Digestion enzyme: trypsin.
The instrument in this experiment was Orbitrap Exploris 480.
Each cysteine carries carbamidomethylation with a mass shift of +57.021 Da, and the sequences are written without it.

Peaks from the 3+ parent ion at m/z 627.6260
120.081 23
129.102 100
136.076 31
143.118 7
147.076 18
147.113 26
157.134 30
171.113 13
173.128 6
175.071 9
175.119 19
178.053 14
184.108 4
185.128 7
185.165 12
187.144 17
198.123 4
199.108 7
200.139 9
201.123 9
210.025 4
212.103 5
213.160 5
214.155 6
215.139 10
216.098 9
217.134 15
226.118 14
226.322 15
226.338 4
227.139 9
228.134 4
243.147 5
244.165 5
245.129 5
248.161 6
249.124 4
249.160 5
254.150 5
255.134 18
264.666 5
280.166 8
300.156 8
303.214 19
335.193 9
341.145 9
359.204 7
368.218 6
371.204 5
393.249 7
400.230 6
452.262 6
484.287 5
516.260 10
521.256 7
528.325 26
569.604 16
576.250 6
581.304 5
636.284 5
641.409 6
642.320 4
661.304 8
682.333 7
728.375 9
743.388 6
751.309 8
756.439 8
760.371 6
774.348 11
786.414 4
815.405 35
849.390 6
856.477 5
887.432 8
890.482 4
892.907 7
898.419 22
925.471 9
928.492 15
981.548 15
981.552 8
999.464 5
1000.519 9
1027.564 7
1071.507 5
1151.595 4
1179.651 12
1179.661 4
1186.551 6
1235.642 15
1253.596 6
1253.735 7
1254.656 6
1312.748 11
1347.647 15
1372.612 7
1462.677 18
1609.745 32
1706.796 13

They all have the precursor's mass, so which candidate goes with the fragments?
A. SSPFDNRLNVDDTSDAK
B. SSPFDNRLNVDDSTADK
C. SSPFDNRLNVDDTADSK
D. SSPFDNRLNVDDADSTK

Pick D, SSPFDNRLNVDDADSTK.

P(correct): 99%
Annotated peaks: Imm-F = 120.081, y1-H2O = 129.102, a2 = 147.076, y1 = 147.113, b2 = 175.071, y2 = 248.161, y3 = 335.193, y5 = 521.256, y15^3 = 569.604, y6 = 636.284, y7 = 751.309, y12 = 1347.647, y13 = 1462.677, y14 = 1609.745, y15 = 1706.796